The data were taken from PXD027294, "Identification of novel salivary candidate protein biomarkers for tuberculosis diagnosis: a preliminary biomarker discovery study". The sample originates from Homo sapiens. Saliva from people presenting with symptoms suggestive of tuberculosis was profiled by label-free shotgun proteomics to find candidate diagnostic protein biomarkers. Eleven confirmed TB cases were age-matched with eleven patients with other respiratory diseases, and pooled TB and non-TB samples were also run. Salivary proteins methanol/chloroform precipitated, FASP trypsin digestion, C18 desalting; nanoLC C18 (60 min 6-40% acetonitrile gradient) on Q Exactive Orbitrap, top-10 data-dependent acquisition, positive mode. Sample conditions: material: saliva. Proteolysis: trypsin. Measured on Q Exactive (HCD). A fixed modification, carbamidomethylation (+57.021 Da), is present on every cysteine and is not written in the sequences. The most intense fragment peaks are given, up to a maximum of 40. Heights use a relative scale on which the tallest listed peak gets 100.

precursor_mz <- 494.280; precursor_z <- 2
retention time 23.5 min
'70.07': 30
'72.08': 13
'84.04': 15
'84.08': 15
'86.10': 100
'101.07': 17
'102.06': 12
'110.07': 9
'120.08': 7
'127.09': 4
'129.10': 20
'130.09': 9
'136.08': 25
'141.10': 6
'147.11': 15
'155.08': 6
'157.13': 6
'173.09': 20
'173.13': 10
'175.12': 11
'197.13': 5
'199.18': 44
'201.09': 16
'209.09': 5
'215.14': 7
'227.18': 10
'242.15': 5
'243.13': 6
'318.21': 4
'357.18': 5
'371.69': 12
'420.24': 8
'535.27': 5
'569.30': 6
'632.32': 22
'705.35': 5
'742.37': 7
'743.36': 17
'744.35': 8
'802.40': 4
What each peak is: -
Best hit: unidentified